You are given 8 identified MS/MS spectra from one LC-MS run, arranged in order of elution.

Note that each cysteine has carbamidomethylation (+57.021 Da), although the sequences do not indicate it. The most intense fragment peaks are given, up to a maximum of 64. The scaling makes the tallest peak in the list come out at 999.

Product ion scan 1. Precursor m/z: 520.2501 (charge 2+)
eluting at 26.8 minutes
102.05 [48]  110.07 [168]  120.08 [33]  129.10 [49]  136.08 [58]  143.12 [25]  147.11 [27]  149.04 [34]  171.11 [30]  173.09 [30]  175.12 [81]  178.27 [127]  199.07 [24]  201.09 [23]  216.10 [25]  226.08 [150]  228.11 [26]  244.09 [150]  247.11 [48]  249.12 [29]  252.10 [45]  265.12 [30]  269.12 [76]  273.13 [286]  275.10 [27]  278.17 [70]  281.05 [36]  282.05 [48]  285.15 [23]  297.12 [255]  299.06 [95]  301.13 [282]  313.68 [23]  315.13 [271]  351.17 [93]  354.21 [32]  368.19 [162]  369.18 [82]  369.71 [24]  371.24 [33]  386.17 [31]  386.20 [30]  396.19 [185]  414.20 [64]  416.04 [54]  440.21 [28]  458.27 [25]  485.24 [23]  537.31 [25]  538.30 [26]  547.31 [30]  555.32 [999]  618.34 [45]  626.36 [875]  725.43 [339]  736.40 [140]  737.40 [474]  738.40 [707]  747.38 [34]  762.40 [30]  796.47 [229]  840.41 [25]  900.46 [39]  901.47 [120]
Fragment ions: 147.11 y1 +K; 547.31 y5; 618.34 y6 +A; 747.38 y7 +E; 129.10 y1-H2O; 275.10 b2-H2O; 102.05 a1; 265.12 a2; 136.08 imm Y
Sequences that fit:
1. EYEAEGITK: probable
Modified residues: none
Formula: C45H70N10O18
Calculated monoisotopic mass: 1038.4870 Da
Error: -1.3 ppm
Source protein: Methylcrotonoyl-CoA carboxylase beta chain, mitochondrial (MCCC2, A0A096NBM9)
Position in protein: 412-420

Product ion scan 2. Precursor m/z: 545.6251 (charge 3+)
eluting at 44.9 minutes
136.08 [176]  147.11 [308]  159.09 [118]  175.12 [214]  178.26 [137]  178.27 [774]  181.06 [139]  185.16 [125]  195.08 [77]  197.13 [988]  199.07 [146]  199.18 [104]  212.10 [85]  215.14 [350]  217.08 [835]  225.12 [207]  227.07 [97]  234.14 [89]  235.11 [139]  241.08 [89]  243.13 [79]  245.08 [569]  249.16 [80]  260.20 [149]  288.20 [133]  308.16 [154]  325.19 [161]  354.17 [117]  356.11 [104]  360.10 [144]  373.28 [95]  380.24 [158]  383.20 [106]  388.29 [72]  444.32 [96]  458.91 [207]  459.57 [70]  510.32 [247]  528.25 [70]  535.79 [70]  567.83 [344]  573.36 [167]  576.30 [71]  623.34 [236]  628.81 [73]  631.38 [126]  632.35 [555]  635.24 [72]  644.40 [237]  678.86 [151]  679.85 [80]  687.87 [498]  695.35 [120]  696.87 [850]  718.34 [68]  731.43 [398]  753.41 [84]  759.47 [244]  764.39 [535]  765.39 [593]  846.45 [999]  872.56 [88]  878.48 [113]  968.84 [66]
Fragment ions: 147.11 y1 +K; 388.29 y3 +LK; 631.38 y5 +NE; 759.47 y6 +K; 380.24 y6^2; 872.56 y7 +I; 510.32 y8^2 +F; 567.83 y9^2 +D; 632.35 y10^2 +E; 696.87 y11^2 +E; 753.41 y12^2 +L; 243.13 b2 +EL; 623.34 y10-H2O^2; 687.87 y11-H2O^2; 225.12 b2-H2O; 354.17 b3-H2O; 215.14 a2
Sequences that fit:
1. ELEEDFIKNELKK: secure
Modified residues: none
Formula: C73H119N17O25
Calculated monoisotopic mass: 1633.8563 Da
Error: -1.7 ppm
Source protein: Coactosin-like protein (COTL1, A0A8I5NWL2)
Position in protein: 166-178
Apparently also in the isolation window: DEDSAEALLK, 2+, precursor 545.77. Ions: 245.08 b2; 260.20 y2; 360.10 b3; 373.28 y3; 444.32 y4; 573.36 y5; 644.40 y6; 731.43 y7; 846.45 y8

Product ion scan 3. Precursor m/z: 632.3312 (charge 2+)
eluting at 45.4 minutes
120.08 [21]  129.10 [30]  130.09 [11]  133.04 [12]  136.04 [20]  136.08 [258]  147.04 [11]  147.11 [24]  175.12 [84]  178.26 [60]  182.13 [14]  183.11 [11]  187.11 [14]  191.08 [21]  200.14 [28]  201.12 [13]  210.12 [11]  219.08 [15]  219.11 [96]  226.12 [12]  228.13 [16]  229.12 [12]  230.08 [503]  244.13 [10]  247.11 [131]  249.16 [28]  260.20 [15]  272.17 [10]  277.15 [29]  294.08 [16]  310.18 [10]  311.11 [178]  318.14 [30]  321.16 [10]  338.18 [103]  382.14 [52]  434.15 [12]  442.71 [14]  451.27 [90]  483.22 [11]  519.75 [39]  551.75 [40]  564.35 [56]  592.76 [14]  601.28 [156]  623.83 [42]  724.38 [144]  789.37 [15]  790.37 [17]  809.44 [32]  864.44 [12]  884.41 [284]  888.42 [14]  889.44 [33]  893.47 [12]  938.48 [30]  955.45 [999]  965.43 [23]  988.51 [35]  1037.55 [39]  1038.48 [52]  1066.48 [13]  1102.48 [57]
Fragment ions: 175.12 y1 +R; 272.17 y2 +P; 789.37 y7; 277.15 b2 +IY; 249.16 a2; 136.08 imm Y
Sequences that fit:
1. IYVVDVSSEPR: probable
Modified residues: none
Formula: C56H90N14O19
Calculated monoisotopic mass: 1262.6507 Da
Error: -2.2 ppm
Source protein: Methanethiol oxidase (SELENBP1, A0A096MWP7)
Position in protein: 258-268
Apparently also in the isolation window: YM(ox)ACCLLYR, 2+, precursor 633.28. Ions: 311.11 b2; 338.18 y2; 382.14 b3; 451.27 y3; 564.35 y4; 724.38 y5; 884.41 y6; 955.45 y7; 1102.48 y8

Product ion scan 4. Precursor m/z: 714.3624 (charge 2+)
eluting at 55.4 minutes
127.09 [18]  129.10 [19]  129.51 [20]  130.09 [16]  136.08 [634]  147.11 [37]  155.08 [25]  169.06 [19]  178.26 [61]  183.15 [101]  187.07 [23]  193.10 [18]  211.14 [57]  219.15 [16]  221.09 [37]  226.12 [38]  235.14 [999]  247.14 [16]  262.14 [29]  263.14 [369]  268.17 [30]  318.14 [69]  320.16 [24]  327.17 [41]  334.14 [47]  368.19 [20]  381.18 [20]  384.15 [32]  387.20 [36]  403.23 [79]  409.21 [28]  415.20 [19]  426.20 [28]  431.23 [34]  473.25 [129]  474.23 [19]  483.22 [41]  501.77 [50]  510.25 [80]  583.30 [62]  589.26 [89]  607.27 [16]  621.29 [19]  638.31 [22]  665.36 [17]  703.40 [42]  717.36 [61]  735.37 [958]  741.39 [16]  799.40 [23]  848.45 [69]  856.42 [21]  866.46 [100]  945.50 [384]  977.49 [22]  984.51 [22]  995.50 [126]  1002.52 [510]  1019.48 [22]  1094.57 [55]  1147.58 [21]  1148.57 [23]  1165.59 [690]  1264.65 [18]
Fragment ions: 147.11 y1 +K; 262.14 y2 +D; 409.21 y3 +F; 510.25 y4 +T; 638.31 y5 +Q; 735.37 y6 +P; 368.19 y6^2; 848.45 y7 +L; 945.50 y8 +P; 473.25 y8^2; 1002.52 y9 +G; 501.77 y9^2; 1165.59 y10 +Y; 583.30 y10^2; 1264.65 y11 +V; 263.14 b2 +YV; 426.20 b3 +Y; 483.22 b4 +G; 129.10 y1-H2O; 130.09 y1-NH3; 621.29 y5-NH3; 717.36 y6-H2O; 984.51 y9-H2O; 1147.58 y10-H2O; 1148.57 b10-H2O; 235.14 a2; 127.09 internal GP-CO; 155.08 internal GP; 183.15 internal PL-CO; 193.10 internal YG-CO; 211.14 internal PL; 221.09 internal YG; 226.12 internal PQ; 268.17 internal GPL; 318.14 internal YGP; 320.16 internal VYG; 327.17 internal PQT; 431.23 internal YGPL; 474.23 internal PQTF; 589.26 internal PQTFD; 136.08 imm Y
Sequences that fit:
1. YVYGPLPQTFDK: secure
Modified residues: none
Formula: C69H98N14O19
Calculated monoisotopic mass: 1426.7133 Da
Error: -2.1 ppm

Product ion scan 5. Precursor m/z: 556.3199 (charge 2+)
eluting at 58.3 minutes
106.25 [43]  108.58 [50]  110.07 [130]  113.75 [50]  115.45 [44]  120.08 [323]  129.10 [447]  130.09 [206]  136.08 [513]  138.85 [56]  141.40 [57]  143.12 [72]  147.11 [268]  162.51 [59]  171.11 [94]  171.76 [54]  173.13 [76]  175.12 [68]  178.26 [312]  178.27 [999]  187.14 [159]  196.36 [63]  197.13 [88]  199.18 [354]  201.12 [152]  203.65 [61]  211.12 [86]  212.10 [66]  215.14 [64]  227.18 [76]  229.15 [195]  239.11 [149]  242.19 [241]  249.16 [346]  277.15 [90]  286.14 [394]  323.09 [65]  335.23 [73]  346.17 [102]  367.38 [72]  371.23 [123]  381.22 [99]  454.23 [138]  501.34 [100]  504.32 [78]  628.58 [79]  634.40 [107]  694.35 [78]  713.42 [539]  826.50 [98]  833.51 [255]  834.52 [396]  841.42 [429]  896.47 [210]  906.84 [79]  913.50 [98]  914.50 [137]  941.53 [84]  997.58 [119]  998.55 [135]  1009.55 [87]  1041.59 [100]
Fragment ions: 147.11 y1 +K; 501.34 y4 +IQI; 713.42 y6 +PD; 826.50 y7 +L; 941.53 y8 +D; 998.55 y9 +G; 171.11 b2 +LG; 286.14 b3 +D; 129.10 y1-H2O; 130.09 y1-NH3; 242.19 y2-H2O; 371.23 y3-NH3; 143.12 a2; 454.23 internal PDIQ
Sequences that fit:
1. LGDLPDIQIK: secure
Modified residues: none
Formula: C50H86N12O16
Calculated monoisotopic mass: 1110.6285 Da
Error: -2.9 ppm
Source protein: DNA-dependent protein kinase catalytic subunit (PRKDC, A0A096NQQ5)
Position in protein: 2777-2786

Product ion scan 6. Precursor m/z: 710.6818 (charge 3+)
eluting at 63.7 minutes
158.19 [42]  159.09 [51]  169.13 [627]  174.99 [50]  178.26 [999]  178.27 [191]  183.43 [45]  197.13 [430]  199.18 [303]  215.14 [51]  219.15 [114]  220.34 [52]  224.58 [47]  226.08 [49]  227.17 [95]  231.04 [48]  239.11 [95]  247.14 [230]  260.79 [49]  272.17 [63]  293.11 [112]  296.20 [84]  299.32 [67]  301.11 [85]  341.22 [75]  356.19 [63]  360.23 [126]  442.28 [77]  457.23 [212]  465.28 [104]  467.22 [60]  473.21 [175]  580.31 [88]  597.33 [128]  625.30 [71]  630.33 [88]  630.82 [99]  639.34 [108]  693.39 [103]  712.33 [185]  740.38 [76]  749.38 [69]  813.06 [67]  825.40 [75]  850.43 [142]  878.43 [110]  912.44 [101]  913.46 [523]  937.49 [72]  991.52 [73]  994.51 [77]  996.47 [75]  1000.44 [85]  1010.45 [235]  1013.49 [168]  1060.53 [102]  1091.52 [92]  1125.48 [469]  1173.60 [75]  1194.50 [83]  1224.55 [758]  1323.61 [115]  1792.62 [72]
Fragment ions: 625.30 y5; 712.33 y6 +S; 912.44 y8 +SL; 1013.49 y9 +T; 740.38 y14^2; 293.11 b2 +YE; 996.47 y9-NH3
Sequences that fit:
1. YESSALPAGQLTSLSEYASR: probable
Modified residues: none
Formula: C92H144N24O34
Calculated monoisotopic mass: 2129.0277 Da
Error: -1.9 ppm
Source protein: Heat shock protein 75 kDa, mitochondrial (TRAP1, A0A096NLD3)
Position in protein: 470-489

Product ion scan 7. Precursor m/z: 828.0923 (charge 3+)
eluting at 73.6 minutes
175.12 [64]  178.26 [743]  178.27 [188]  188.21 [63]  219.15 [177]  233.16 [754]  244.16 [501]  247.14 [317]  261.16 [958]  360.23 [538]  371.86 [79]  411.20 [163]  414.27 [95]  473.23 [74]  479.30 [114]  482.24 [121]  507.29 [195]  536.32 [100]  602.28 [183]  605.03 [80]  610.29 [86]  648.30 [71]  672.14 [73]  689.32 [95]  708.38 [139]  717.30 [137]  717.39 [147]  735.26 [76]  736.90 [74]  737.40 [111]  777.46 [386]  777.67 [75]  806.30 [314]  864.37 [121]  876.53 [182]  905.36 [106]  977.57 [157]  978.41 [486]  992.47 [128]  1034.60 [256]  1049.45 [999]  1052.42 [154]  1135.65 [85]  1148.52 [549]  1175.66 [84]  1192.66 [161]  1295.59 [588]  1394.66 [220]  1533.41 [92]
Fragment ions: 175.12 y1 +R; 536.32 y4 +FLT; 777.46 y6 +LQ; 876.53 y7 +V; 977.57 y8 +T; 1034.60 y9 +G; 1135.65 y10 +T; 1192.66 y11 +G; 717.39 y14^2 +PGS; 411.20 b6; 482.24 b7 +A; 610.29 b9 +AG; 992.47 b13; 708.38 y14-H2O^2; 736.90 y15-H2O^2; 737.40 y15-NH3^2
Sequences that fit:
1. AGGPGAAAGPGEVGPGSGTGTVLQFLTR: probable
Modified residues: none
Formula: C107H172N32O36
Calculated monoisotopic mass: 2481.2612 Da
Error: -2.5 ppm
Source protein: CACN subunit beta associated regulatory protein (A0A2I3M2F3)
Position in protein: 271-298
Apparently also in the isolation window: FLVFVANFDENDPK, 2+, precursor 827.91. Ions: 244.16 y2; 261.16 b2; 360.23 b3; 473.23 y4; 507.29 b4; 602.28 y5; 717.30 y6; 864.37 y7; 978.41 y8; 1049.45 y9; 1148.52 y10; 1295.59 y11; 1394.66 y12

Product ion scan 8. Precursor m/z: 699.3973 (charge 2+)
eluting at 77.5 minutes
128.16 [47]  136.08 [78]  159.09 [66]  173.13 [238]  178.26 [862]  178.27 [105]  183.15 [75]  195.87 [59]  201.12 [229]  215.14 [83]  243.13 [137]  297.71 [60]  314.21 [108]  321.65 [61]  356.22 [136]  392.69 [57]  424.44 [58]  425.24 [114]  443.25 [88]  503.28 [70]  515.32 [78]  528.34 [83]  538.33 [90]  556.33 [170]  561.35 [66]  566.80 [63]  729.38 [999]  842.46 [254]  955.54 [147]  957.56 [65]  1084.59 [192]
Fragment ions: 503.28 y4; 729.38 y6 +PE; 842.46 y7 +I; 955.54 y8 +L; 1084.59 y9 +E; 201.12 b2 +SL; 314.21 b3 +L; 443.25 b4 +E; 556.33 b5 +L; 425.24 b4-H2O; 538.33 b5-H2O; 173.13 a2; 528.34 a5; 215.14 internal LE-CO; 243.13 internal LE; 356.22 internal LLE
Sequences that fit:
1. SLLELIPELNEK: secure
Modified residues: none
Formula: C63H108N14O21
Calculated monoisotopic mass: 1396.7813 Da
Error: -0.9 ppm
Source protein: Leucine-rich PPR motif-containing protein, mitochondrial (LRPPRC, A0A096N260)
Position in protein: 1373-1384

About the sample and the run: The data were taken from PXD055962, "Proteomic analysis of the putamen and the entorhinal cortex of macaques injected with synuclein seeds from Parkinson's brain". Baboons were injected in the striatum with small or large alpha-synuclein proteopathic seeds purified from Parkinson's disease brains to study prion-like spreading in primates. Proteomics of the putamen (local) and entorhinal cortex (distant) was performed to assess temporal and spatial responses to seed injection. Recorded for this sample: organism: Papio (baboon). Protease: trypsin. Acquisition details: instrument Orbitrap Fusion Lumos, fragmentation HCD.